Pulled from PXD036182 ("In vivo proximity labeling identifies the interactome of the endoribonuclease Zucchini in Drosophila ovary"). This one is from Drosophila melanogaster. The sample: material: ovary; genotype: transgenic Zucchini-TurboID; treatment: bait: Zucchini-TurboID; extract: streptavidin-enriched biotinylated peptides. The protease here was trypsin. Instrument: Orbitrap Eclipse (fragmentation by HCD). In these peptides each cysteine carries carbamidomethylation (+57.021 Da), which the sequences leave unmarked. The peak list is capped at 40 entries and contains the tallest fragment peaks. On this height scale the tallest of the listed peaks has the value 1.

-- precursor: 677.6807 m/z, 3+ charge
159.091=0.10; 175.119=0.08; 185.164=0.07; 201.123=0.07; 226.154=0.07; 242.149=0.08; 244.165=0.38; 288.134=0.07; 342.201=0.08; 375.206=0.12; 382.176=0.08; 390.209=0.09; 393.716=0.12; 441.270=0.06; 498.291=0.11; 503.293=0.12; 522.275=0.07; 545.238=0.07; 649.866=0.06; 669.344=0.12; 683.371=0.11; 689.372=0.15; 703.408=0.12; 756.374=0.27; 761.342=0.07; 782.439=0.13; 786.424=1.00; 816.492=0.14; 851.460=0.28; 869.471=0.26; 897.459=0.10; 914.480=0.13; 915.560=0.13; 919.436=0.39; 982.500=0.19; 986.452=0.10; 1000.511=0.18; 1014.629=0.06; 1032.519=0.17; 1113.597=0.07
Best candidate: AGWM[Oxidation]LWGSVIQPWLSQR
Conf.: very likely
Backbone bonds with an ion: 7 of 16
From protein: Transmembrane protein 208 (Tmem208, A1ZA77)
Species: Drosophila melanogaster
Residues whose order the peaks leave open: A1-W6, G7-I10, S15-Q16
Peak labels: y6 = 786.42 | y5 = 689.37 | y7 = 914.48 | y4 = 503.29 | y6^2 = 393.72 | b9-H2O = 986.45 | immonium W = 159.09 | y7-NH3 = 897.46 | y3 = 390.21 | y1 = 175.12 | b6 = 761.34